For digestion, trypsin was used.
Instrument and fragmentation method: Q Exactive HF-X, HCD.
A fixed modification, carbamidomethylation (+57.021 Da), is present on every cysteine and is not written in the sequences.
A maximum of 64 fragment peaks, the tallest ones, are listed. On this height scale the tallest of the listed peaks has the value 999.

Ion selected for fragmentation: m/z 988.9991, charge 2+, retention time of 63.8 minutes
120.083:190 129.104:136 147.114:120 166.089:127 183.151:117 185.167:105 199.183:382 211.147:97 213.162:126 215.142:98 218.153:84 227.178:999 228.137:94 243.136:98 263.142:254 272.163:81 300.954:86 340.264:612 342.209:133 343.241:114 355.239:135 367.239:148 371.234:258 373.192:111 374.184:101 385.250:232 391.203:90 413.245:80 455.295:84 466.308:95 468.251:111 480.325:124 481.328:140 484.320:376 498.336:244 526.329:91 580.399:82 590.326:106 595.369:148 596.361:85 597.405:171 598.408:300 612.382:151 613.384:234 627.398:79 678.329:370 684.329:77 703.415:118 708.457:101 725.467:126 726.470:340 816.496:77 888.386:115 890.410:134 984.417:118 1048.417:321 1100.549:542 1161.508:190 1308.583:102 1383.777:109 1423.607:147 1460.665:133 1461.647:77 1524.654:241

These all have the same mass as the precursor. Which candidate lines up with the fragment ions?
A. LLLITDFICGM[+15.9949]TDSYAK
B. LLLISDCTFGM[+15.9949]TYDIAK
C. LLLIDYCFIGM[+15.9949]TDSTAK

The answer is A. b and y ions that find a matching peak: 13 for A, 5 for B and 5 for C.

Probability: 0.99
What each peak is:
  120.083 imm(F)
  129.104 y1-H2O
  147.114 y1
  199.183 a2
  218.153 y2
  227.178 b2
  340.264 b3
  468.251 y4
  684.329 y6
  816.496 b7
  888.386 y8
  984.417 y9-CH4SO
  1048.417 y9
  1161.508 y10
  1308.583 y11
  1423.607 y12
  1524.654 y13